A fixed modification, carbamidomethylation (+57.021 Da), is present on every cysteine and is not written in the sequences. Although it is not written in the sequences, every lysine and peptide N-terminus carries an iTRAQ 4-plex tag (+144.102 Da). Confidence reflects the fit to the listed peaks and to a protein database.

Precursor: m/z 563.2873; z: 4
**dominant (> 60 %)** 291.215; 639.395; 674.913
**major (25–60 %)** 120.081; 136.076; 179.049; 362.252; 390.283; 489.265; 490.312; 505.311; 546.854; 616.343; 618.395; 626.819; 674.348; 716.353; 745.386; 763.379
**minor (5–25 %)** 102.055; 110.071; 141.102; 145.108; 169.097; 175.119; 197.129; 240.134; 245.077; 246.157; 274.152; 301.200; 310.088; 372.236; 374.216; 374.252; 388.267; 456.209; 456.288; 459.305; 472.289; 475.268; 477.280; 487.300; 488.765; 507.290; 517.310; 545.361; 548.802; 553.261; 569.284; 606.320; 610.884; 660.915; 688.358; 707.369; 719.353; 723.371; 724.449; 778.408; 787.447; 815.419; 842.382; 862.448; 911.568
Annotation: 102.055: E immonium; 145.108: tag ion; 246.157: b1; 291.215: y1; 362.252: y2; 374.216: b2; 459.305: a3; 477.280: y3; 487.300: b3; 606.320: y4; 616.343: b4; 707.369: y5; 745.386: b5; 778.408: y6
Best candidate: TQLEELEDELQATEDAK [0.99]
Formula: C89[13C]6H156N22[15N]2O38; Theoretical neutral mass: 2249.1154 Da; Intensity explained: 24%; Cleavages seen: 11 of 16; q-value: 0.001; Neutral mass: 2249.120 Da; Residues the ladder does not order: L6-Q11

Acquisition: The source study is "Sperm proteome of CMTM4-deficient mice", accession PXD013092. The biological material was derived from Mus musculus. Sample details: material: sperm; itraq mix: Cmtm4 knockout and wild type. Peptides were produced with trypsin as the protease. Acquisition was done on Q Exactive.